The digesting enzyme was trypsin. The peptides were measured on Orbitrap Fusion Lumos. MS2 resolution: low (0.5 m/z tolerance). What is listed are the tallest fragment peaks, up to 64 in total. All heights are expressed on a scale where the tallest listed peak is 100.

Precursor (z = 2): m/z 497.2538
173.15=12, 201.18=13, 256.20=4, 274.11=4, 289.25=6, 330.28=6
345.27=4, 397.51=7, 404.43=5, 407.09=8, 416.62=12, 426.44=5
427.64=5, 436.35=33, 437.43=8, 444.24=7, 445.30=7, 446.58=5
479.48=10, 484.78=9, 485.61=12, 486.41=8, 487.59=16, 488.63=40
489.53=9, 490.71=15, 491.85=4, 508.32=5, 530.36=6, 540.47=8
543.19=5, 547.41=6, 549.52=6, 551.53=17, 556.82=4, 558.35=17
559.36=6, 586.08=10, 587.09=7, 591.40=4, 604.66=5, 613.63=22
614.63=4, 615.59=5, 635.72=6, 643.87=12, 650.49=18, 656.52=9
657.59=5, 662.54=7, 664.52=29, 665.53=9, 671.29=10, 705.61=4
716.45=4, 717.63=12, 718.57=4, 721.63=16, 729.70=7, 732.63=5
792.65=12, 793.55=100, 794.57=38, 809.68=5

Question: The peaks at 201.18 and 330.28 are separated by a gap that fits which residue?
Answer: The step is 129.10; glutamate (E) has residue mass 129.04 and matches it.

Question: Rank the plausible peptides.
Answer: SIEDIFNR
Conf.: secure, 98%

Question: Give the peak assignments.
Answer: 173.15 a2, 201.18 b2, 289.25 y2, 330.28 b3, 436.35 y3, 437.43 y3 M+1, 488.63 precursor-H2O++, 530.36 a5, 558.35 b5, 559.36 b5 M+1, 664.52 y5, 665.53 y5 M+1, 793.55 y6, 794.57 y6 M+1

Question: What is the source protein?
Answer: Vacuolar protein sorting-associated protein 62 (SELMODRAFT_94162, D8RHZ2), residues 491 to 498; number of other genes with the same peptide: 1.